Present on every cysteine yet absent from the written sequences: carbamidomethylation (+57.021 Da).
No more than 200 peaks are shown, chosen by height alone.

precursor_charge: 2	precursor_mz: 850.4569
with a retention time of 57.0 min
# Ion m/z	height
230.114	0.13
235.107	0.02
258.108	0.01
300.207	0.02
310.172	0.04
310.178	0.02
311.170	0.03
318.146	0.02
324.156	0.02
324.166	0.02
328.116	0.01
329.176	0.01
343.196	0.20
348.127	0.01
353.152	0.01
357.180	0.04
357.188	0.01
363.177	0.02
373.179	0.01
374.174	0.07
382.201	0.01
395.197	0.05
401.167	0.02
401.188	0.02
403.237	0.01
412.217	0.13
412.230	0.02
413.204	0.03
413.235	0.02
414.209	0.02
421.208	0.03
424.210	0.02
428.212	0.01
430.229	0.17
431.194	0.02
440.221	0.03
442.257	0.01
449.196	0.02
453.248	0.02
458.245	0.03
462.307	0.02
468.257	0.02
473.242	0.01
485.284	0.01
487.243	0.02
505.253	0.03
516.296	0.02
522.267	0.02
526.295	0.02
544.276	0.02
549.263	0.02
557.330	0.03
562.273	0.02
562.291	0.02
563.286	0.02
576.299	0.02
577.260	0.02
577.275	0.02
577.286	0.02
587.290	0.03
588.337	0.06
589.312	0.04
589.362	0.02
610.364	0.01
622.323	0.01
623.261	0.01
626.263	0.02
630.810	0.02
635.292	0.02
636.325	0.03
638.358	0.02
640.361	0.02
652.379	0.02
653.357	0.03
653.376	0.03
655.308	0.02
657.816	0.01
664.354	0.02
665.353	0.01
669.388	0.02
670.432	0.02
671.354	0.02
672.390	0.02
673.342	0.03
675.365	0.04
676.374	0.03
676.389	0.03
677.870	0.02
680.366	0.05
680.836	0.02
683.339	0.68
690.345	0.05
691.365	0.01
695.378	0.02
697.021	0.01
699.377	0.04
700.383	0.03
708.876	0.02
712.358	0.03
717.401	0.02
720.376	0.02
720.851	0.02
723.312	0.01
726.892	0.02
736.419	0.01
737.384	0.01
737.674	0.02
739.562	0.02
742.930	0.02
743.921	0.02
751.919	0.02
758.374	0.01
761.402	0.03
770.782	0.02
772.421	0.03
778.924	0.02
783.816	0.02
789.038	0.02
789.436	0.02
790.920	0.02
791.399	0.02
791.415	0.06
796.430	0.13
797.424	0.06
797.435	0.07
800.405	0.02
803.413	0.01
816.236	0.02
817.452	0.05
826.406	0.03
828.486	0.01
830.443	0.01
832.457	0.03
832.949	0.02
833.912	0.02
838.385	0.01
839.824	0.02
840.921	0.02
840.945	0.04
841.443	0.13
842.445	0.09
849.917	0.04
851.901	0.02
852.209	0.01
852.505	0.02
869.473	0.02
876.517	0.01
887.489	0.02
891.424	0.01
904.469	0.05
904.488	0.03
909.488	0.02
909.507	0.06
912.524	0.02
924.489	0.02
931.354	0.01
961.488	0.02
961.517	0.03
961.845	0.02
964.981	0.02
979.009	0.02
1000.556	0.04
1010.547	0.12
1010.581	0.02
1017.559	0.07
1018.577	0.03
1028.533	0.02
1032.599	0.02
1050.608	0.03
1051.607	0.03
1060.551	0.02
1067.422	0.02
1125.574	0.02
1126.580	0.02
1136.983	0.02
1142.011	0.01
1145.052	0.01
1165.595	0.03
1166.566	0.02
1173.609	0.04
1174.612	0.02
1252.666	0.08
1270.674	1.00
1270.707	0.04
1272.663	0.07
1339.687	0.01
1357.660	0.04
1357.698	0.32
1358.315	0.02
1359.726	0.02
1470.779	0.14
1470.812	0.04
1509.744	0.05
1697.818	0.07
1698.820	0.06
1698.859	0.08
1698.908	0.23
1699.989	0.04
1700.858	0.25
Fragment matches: y2 310.172 | y5 683.339 | y6 796.430 | y7 909.507 | y8 1010.547 | y9 1173.609 | y10 1270.674 | y11 1357.698 | y12 1470.779 | b2 230.114 | b3 343.196 | b4 430.229 | b6 690.345 | b7 791.399 | b8 904.469 | b9 1017.559 | y3-H2O 421.208 | y10-H2O 1252.666 | y11-H2O 1339.687 | y12-H2O++ 726.892 | y13-H2O++ 790.920 | y13-NH3++ 791.415 | b4-H2O 412.217 | b4-NH3 413.204 | p-H2O++ 841.443 | int(PYTLL) 588.337 | b4-NH3 iso1 414.209 | y6 iso1 797.435 | y9 iso1 1174.612
First choice: TQISPYTLLPFEYK (confidence 99%)
Chemical formula: C82H122N16O23 | Cleavages seen: 9 of 13 | Observed mass: 1698.899 Da

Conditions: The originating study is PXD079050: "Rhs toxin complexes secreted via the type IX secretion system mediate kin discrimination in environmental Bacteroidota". Sample from Chryseobacterium nematophagum. Sample details: material: culture supernatant (secreted proteins); time: overnight culture; extract: TCA precipitation. Protein digestion was performed with trypsin. Instrument of acquisition: timsTOF HT.